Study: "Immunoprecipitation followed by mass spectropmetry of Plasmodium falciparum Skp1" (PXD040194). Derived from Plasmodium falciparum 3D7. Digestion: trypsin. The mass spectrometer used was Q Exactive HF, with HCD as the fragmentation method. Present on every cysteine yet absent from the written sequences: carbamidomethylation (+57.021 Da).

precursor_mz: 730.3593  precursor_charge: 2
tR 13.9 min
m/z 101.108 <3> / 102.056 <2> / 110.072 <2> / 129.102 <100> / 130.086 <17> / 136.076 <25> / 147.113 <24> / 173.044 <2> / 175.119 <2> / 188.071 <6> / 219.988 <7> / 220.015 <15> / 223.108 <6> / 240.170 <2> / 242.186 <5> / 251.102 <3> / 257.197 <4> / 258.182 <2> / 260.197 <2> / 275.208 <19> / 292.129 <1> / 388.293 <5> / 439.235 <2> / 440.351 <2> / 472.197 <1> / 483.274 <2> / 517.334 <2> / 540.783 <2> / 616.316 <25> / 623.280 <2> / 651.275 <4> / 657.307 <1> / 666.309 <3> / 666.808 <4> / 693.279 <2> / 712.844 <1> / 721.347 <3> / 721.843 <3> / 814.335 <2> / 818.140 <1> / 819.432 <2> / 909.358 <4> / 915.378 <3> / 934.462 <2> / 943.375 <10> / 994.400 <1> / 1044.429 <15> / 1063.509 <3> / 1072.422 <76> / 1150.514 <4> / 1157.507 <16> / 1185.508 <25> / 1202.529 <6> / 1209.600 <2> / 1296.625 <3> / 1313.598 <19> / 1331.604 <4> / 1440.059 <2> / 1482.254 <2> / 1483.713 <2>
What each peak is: [(147.113, "y1 +K"), (275.208, "y2 +K"), (388.293, "y3 +I"), (517.334, "y4 +E"), (483.274, "y7^2+ +RYE"), (540.783, "y8^2+ +D"), (1209.600, "y9 +E"), (251.102, "b2 +YS"), (651.275, "b5 +EDR"), (814.335, "b6 +Y"), (943.375, "b7 +E"), (472.197, "b7^2+"), (1072.422, "b8 +E"), (1185.508, "b9 +I"), (1313.598, "b10 +K"), (657.307, "b10^2+"), (129.102, "y1-H2O"), (130.086, "y1-NH3"), (257.197, "y2-H2O"), (258.182, "y2-NH3"), (223.108, "a2"), (623.280, "a5"), (915.378, "a7"), (1044.429, "a8"), (1157.507, "a9"), (721.347, "p-H2O^2+"), (721.843, "p-NH3^2+"), (242.186, "int(IK)"), (101.108, "immonium K"), (102.056, "immonium E"), (136.076, "immonium Y")]
Interpretation: YSEDRYEEIKK
How sure: 99%
Elemental formula: C64H98N16O23 | Theoretical neutral mass: 1458.6991 Da | Share of listed intensity explained: 78% | Backbone bonds with an ion: 9 of 10 | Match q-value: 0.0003 | Protein match: Elongation factor 1-alpha (PF3D7_1357000, Q8I0P6) | Measured neutral mass: 1458.704 Da